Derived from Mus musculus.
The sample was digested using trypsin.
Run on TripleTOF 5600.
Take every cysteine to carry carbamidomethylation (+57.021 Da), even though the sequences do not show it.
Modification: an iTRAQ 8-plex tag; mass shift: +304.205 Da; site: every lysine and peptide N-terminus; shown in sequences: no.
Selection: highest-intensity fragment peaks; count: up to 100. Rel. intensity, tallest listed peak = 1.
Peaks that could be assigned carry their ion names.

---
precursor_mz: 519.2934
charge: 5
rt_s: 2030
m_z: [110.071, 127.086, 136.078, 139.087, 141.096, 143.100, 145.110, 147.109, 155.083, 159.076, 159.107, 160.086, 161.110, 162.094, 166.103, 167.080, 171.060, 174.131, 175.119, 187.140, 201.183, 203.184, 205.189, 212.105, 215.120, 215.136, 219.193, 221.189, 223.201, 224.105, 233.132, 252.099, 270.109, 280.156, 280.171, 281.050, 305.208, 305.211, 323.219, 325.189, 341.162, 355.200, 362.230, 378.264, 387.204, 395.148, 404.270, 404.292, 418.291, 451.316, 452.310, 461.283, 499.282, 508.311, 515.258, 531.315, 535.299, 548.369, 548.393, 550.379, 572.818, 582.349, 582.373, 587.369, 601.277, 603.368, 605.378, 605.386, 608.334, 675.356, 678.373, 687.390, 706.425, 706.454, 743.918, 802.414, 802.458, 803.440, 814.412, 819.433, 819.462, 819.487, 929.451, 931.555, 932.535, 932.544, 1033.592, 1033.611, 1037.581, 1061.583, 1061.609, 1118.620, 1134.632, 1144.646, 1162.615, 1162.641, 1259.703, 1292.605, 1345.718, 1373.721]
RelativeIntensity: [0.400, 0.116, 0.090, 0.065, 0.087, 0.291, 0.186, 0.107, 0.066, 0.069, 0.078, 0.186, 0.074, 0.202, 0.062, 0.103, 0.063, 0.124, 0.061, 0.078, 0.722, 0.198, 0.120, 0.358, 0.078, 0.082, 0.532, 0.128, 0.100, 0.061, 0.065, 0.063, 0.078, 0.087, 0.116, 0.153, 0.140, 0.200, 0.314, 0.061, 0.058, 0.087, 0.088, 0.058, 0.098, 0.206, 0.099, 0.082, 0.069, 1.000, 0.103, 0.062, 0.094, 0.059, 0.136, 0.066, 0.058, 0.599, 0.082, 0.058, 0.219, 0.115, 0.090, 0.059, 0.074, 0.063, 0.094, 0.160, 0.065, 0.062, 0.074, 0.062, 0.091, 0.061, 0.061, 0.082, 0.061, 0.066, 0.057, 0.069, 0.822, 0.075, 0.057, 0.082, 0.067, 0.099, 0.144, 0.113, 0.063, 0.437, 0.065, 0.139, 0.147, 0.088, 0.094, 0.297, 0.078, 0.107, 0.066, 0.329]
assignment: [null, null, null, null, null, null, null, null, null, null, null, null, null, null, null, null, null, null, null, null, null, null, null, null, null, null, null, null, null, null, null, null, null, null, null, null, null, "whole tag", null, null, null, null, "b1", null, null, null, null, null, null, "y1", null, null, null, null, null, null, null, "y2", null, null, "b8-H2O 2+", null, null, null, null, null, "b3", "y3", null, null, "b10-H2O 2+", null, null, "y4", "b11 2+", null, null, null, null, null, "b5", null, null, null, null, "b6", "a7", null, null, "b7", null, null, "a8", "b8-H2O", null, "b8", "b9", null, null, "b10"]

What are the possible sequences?
GSRVDIETPNLEGTLTGPK [0.99]

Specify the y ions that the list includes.
y1, y2, y3 and y4.

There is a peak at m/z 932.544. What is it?
m/z 932.544 represents b6, namely the first 6 residues (GSRVDI), charge 1+.

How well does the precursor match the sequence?
A theoretical m/z of 519.2949 puts the error at -2.8 ppm.